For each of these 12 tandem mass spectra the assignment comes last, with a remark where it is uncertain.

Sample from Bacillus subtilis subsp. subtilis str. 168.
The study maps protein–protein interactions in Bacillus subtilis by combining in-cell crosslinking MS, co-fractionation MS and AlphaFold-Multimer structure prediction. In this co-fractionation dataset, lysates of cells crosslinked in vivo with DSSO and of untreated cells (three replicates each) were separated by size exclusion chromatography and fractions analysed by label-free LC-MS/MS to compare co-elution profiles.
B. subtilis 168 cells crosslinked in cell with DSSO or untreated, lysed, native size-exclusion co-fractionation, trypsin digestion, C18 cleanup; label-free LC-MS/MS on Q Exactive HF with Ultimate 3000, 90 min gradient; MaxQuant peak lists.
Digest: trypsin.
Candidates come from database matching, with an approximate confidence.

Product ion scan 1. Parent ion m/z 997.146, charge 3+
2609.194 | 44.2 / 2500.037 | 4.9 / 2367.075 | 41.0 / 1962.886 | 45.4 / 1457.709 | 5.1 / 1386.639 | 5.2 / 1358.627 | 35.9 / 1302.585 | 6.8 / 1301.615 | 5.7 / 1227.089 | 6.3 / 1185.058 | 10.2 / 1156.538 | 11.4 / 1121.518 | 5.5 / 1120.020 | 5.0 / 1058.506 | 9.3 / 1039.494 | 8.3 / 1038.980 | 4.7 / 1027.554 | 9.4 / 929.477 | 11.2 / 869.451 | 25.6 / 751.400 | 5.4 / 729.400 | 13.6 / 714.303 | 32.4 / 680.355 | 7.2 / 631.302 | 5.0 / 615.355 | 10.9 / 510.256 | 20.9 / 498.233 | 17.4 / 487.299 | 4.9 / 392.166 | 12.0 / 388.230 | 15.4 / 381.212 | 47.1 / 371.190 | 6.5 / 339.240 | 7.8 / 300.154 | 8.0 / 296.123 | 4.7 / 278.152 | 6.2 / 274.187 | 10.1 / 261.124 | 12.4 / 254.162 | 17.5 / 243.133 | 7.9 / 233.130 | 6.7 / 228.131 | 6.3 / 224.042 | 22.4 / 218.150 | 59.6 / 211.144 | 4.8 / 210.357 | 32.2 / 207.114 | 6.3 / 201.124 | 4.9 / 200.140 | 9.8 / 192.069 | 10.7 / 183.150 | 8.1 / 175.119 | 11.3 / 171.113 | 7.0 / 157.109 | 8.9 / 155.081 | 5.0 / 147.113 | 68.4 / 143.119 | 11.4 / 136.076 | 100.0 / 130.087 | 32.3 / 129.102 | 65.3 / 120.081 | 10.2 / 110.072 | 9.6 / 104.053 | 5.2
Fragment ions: y1 147.113 | y2 218.150 | y3 381.212 | y4 510.256 | y6 680.355 | y7 751.400 | y9 1027.554 | b2 254.162 | b4 498.233 | b6 714.303 | b16 1962.886 | b18 2+ 1120.020 | b20 2367.075 | b22 2609.194 | b23 2+ 1386.639 | y1-H2O 129.102 | y1-NH3 130.087 | y2-H2O 200.140 | y2-NH3 201.124 | b9-H2O 1039.494 | int. GI-CO 143.119 | int. GI 171.113 | int. IE 243.133 | int. GIE 300.154 | int. AGIE 371.190 | M immonium 104.053 | F immonium 120.081 | Y immonium 136.076
First choice: RPEDTDMVIFRE[+14.0157]NTEDIYAGIEYAK (speculative, 10%); alternatively RPEDTDMVIFRENTE[+14.0157]DIYAGIEYAK (speculative, 10%); alternatively RPEDTDMVIFR[+14.0157]ENTEDIYAGIEYAK (speculative, 10%); alternatively RPEDTDMVIFRENTED[+14.0157]IYAGIEYAK (speculative, 5%)

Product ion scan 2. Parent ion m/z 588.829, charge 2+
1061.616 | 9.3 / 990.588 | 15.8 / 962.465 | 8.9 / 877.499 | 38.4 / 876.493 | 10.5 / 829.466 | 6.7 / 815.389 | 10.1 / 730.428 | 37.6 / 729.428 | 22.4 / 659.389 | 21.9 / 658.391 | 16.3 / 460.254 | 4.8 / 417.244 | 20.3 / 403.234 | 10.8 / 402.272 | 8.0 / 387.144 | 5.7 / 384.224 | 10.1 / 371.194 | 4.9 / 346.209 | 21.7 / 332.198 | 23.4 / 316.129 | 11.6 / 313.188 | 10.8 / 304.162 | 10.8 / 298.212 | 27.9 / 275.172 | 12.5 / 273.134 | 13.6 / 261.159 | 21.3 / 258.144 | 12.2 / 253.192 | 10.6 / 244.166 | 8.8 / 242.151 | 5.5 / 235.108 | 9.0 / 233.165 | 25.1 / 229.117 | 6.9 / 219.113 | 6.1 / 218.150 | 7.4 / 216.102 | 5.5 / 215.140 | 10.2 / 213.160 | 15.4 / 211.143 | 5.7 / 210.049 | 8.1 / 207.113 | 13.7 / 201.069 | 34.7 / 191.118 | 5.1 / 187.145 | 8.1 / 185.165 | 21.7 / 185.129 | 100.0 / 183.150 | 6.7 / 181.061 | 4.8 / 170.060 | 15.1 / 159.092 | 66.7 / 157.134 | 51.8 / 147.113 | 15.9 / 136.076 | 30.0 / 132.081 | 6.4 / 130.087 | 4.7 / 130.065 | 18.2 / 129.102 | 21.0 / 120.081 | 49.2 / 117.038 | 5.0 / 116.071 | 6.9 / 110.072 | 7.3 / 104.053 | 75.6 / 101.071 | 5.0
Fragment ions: none
First choice: unknown

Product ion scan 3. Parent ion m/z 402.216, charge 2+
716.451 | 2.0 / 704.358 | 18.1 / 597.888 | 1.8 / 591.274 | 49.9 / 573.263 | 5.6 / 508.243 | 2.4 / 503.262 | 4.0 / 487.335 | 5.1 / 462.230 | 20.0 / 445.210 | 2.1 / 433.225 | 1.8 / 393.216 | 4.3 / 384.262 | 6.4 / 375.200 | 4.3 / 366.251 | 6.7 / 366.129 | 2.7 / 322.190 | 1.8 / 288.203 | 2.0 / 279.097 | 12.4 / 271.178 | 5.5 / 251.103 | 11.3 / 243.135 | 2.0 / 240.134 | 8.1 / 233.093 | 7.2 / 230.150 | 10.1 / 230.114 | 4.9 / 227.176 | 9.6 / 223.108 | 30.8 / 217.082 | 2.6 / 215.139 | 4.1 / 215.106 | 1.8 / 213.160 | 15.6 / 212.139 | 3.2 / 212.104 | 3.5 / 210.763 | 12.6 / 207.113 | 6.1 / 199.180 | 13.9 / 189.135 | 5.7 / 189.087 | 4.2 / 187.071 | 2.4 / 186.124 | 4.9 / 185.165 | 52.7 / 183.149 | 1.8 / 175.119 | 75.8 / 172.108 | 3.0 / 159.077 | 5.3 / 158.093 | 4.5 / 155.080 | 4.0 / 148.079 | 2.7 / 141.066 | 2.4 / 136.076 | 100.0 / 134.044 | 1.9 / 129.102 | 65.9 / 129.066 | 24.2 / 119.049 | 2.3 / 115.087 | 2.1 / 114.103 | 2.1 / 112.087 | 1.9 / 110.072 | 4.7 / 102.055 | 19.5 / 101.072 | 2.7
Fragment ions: y1 175.119 | y3 375.200 | y4 462.230 | y5 591.274 | y6 704.358 | b2 213.160 | y1-NH3 158.093 | y4-NH3 445.210 | y4-NH3 2+ 223.108 | y5-H2O 573.263 | a2 185.165 | prec-H2O 2+ 393.216 | int. ES-CO 189.087 | int. LE-CO 215.139 | int. ES 217.082 | int. LE 243.135 | E immonium 102.055 | R-NH3 immonium 112.087
First choice: VLESGE[+14.0157]R (good, 85%)
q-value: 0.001
From protein: Co-chaperonin GroES (groES, P28599)

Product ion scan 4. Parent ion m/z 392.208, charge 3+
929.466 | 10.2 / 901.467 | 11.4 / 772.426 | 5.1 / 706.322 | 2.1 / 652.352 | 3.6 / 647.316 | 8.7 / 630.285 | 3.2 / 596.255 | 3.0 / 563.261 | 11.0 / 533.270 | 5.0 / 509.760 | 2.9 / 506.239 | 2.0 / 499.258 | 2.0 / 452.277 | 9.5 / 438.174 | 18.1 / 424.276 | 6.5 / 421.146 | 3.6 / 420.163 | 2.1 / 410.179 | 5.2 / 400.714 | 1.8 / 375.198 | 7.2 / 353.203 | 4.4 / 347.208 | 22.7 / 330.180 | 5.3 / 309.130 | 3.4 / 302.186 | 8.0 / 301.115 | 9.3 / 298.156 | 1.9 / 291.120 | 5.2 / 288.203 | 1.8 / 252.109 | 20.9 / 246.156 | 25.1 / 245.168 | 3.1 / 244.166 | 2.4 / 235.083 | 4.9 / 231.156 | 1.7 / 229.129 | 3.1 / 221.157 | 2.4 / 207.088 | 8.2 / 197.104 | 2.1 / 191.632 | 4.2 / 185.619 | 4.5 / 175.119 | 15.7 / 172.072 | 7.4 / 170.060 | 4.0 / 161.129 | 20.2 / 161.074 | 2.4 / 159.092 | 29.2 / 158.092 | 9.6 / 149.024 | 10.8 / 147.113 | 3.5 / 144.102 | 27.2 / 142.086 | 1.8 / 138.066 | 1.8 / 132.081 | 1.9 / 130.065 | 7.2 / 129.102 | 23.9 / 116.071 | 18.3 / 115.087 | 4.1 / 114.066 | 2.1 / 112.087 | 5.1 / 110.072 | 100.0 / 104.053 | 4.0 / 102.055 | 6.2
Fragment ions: y1 175.119 | y2 246.156 | y3 375.198 | y4 506.239 | y5 563.261 | y6 706.322 | y9 2+ 509.760 | b3 2+ 185.619 | b7 2+ 400.714 | b8 929.466 | y1-NH3 158.092 | y2-NH3 229.129 | b2-NH3 197.104 | b3-NH3 353.203 | b4-NH3 452.277 | b6-NH3 652.352 | a8 901.467 | E immonium 102.055 | M immonium 104.053 | R-NH3 immonium 112.087
First choice: RGRVE[+14.0157]GMEAR (good, 90%)
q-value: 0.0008
From protein: Elongation factor G (fusA, P80868)

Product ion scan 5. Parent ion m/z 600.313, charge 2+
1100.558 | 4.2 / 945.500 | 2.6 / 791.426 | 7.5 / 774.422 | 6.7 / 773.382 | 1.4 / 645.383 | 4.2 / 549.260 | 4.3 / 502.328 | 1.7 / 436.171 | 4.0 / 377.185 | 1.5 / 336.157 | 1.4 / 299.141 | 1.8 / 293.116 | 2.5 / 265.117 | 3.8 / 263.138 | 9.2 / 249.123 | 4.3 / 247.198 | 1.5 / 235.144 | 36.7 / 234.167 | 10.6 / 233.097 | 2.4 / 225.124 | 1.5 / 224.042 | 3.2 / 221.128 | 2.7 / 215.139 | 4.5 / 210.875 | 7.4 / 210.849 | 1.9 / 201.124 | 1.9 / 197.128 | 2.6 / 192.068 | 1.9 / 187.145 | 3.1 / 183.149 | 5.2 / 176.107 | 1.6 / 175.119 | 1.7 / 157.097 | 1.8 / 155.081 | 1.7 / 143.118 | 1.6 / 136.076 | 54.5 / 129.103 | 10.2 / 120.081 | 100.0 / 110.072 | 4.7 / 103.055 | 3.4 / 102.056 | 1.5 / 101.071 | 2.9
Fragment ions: y4 502.328 | y5 645.383 | y6 774.422 | y8 1100.558 | b2 263.138 | y1-H2O 129.103 | a2 235.144 | int. YEE[+14.0157] 436.171 | int. YEE[+14.0157]L 549.260 | E immonium 102.056 | Y immonium 136.076
First choice: VYYEE[+14.0157]LLEK (fair, 70%); alternatively VYYEELLE[+14.0157]K (speculative, 5%)

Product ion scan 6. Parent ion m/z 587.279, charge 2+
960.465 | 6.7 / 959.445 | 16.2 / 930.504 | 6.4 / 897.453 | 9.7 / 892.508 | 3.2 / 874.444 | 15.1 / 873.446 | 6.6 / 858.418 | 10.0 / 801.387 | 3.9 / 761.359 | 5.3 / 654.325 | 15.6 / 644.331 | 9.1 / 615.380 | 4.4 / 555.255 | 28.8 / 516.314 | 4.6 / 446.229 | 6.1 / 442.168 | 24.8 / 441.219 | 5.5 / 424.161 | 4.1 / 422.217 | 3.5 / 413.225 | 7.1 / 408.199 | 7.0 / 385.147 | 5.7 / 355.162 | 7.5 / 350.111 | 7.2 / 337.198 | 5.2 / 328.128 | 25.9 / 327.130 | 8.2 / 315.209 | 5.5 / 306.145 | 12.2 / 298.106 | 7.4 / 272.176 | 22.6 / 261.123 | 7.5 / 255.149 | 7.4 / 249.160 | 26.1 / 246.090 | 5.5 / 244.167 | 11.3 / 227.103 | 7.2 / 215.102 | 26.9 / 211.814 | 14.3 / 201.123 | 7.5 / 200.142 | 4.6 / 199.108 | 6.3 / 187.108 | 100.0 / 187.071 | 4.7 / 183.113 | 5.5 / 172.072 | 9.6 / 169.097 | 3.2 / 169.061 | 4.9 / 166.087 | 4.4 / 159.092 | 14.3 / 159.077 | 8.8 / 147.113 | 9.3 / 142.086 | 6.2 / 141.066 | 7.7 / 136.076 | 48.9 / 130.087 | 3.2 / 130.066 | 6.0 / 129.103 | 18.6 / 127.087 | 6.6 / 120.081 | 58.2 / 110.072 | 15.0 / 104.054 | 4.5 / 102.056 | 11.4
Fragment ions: y3 328.128 | y4 385.147 | y5 442.168 | y6 555.255 | y7 654.325 | y8 801.387 | y9 858.418 | y10 959.445 | b2 215.102 | y5-H2O 424.161 | b4-H2O 355.162 | a2 187.108 | int. TG-H2O 141.066 | int. TG 159.077 | int. VT-H2O 183.113 | int. VT 201.123 | int. TGF 306.145 | H immonium 110.072 | F immonium 120.081
First choice: DVTGFVLGGHGD (firm, 99%)
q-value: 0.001
From protein: Malate dehydrogenase (mdh, P49814)

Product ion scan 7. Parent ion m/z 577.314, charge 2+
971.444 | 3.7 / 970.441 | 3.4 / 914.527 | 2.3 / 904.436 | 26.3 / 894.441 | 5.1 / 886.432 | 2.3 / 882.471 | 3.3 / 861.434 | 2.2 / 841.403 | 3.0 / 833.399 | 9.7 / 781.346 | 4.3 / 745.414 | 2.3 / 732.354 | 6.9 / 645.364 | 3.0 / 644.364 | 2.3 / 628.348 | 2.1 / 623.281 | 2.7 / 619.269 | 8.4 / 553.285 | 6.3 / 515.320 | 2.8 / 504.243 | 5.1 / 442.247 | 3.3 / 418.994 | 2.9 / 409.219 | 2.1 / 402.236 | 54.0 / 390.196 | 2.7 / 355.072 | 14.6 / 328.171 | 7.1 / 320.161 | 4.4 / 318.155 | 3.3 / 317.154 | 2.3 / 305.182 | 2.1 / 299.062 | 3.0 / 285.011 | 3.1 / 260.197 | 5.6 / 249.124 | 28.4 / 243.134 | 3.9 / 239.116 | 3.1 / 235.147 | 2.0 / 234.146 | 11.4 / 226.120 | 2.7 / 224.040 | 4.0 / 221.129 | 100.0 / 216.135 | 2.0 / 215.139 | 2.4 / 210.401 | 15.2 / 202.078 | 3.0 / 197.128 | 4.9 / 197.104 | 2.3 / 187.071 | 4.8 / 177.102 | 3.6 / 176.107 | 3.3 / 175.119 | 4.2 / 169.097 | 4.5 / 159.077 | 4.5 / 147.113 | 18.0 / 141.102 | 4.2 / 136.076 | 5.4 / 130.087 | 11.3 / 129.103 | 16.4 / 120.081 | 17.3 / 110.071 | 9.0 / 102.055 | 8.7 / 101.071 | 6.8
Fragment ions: y1 147.113 | y2 260.197 | y6 745.414 | y7 882.471 | b2 159.077 | b4 409.219 | b7 781.346 | b8 894.441 | y1-H2O 129.103 | y1-NH3 130.087 | H immonium 110.071
First choice: ASLHNE[+14.0157]DLIK (speculative, 25%); alternatively ASLHNED[+14.0157]LIK (speculative, 15%)

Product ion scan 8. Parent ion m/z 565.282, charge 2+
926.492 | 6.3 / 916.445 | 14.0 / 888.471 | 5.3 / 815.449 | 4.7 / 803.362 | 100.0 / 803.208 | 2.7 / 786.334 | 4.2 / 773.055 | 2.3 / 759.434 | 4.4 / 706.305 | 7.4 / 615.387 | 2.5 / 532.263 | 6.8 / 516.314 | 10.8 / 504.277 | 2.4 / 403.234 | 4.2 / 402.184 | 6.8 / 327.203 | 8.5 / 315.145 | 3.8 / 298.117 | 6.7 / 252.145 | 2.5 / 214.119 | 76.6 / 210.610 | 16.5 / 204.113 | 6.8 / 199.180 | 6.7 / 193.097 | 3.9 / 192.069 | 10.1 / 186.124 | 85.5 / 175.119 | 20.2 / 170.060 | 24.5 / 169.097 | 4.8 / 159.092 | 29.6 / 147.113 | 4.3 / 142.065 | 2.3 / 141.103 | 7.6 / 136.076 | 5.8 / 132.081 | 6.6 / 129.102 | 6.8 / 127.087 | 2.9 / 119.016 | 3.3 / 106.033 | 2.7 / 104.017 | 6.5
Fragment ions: y1 175.119 | y4 532.263 | y5 706.305 | y6 803.362 | y6 2+ 402.184 | y7 916.445 | b2 214.119 | b3 327.203 | y6-NH3 786.334 | a2 186.124 | Y immonium 136.076
First choice: NVIPC[+71.0371]GYHR (fair, 80%)

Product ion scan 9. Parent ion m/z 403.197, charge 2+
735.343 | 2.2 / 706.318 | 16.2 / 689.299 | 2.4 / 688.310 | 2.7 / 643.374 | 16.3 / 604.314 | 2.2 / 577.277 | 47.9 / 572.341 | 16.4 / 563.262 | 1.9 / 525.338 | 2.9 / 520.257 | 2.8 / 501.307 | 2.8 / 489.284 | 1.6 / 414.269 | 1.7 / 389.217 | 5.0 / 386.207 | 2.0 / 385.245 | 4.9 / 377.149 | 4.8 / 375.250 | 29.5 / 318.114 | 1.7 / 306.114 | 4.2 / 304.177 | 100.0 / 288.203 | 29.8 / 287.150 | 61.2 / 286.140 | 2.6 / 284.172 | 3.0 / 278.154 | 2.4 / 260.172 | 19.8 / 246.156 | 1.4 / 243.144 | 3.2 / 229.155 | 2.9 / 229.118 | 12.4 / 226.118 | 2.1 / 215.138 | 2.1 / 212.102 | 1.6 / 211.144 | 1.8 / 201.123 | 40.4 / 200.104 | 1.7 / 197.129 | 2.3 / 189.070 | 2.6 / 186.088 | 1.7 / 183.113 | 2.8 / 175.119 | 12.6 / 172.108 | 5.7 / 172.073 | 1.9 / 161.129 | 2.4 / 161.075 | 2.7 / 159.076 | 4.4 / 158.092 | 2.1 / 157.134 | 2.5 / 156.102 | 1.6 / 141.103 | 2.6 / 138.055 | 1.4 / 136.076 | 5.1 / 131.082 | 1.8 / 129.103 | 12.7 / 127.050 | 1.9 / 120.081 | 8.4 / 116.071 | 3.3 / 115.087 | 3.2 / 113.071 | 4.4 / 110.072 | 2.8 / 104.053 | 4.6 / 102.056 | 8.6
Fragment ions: y1 175.119 | y2 246.156 | y3 389.217 | y4 520.257 | y5 577.277 | y6 706.318 | b2 229.118 | b3 286.140 | y1-NH3 158.092 | y6-H2O 688.310 | y6-NH3 689.299 | a2 201.123 | int. EGM 318.114 | E immonium 102.056 | M immonium 104.053
First choice: VEGME[+14.0157]AR (good, 85%)
From protein: Elongation factor G (fusA, P80868)

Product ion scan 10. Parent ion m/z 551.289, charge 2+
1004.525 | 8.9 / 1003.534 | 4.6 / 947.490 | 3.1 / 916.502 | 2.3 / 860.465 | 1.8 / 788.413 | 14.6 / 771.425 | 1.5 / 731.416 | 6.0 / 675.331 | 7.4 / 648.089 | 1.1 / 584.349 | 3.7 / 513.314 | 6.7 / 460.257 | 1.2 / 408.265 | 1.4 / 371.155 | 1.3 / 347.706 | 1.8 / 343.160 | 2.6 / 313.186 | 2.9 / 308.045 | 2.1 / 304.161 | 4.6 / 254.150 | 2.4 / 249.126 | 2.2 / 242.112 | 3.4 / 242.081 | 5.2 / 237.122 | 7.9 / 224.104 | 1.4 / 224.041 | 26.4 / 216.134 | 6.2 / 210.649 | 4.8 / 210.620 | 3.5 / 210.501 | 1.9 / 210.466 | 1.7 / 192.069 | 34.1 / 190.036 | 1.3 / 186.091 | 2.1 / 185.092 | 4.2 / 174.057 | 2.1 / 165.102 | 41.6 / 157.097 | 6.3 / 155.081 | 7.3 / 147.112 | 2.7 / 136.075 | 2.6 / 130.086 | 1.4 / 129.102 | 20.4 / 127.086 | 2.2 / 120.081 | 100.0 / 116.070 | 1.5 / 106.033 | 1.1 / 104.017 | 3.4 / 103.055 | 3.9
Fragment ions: y5 513.314 | y6 584.349 | y7 731.416 | y8 860.465 | y9 947.490 | b2 155.081 | b3 242.112 | b4 371.155 | b3-H2O 224.104 | a2 127.086 | a4 343.160 | F immonium 120.081
First choice: PGSEFAPAGLR (good, 85%)
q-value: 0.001
From protein: Surfactin synthase subunit 1 (srfAA, P27206)

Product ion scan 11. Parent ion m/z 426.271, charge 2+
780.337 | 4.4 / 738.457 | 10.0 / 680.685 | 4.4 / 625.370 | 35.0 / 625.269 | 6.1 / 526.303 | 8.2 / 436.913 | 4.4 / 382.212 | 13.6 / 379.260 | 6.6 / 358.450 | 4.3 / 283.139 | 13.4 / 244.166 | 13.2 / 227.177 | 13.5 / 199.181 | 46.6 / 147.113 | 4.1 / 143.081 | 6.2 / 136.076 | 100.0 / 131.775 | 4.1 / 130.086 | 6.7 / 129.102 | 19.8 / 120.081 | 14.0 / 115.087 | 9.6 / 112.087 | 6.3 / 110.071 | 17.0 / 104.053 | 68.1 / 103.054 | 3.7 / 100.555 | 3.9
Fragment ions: y1 147.113 | y2 244.166 | y5 526.303 | y6 625.370 | y7 738.457 | b2 227.177 | y1-H2O 129.102 | y1-NH3 130.086 | a2 199.181 | int. VN[-17.0265]GK 382.212
First choice: ILVN[-17.0265]GKPK (fair, 70%)

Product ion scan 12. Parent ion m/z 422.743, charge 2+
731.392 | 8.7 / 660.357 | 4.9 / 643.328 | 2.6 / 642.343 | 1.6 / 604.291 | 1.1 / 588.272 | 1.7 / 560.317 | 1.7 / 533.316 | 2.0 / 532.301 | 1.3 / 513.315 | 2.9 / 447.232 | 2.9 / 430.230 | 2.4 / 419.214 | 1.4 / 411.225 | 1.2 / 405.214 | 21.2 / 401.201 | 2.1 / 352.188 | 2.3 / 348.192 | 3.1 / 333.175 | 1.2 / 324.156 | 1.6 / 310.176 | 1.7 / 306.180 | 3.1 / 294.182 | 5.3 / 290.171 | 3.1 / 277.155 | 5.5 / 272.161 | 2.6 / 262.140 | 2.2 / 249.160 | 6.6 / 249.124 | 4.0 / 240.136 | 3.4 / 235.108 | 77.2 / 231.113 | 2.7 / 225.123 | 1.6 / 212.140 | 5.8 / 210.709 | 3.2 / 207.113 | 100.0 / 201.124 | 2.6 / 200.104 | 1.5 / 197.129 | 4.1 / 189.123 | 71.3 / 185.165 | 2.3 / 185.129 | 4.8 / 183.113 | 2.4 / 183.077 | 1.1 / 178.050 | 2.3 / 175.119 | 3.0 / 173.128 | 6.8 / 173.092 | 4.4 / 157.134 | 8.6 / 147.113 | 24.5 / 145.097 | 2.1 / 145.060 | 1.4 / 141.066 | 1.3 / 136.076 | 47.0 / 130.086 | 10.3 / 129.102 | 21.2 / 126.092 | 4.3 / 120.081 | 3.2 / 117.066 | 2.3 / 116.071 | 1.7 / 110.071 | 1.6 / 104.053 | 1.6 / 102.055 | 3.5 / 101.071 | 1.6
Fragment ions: y1 147.113 | y2 290.171 | y3 419.214 | y4 532.301 | y5 660.357 | y6 731.392 | b2 185.129 | y1-H2O 129.102 | y1-NH3 130.086 | y2-H2O 272.161 | y3-H2O 401.201 | y5-H2O 642.343 | y5-NH3 643.328 | a2 157.134 | Q immonium 101.071 | E immonium 102.055
First choice: IAQLEE[+14.0157]K (speculative, 35%)